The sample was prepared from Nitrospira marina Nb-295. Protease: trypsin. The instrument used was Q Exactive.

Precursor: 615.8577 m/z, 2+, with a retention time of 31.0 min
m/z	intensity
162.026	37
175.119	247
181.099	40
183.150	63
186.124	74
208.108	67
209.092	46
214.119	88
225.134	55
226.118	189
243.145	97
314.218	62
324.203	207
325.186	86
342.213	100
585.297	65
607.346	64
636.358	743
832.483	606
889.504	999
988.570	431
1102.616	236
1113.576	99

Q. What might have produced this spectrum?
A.
1. KNVGPVPGIGHR - high, 99%

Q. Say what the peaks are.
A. 889.504 y9, 636.358 y6, 832.483 y8, 988.570 y10, 175.119 y1, 1102.616 y11, 324.203 b3-H2O, 226.118 b2-NH3, 342.213 b3, 243.145 b2, 214.119 internal-NV, 325.186 b3-NH3, 186.124 internal-NV-CO, 607.346 prec-NH3++, 314.218 a3, 225.134 b2-H2O

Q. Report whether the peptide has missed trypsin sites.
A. Missed cleavages: 1; C-terminal to K1.

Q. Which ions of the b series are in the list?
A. b2 and b3.

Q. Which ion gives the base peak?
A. m/z 889.504 is due to y9, that is, the last 9 residues (GPVPGIGHR), charge 1+.

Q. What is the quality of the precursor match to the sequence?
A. Computed m/z 615.8569, giving +1.3 ppm error.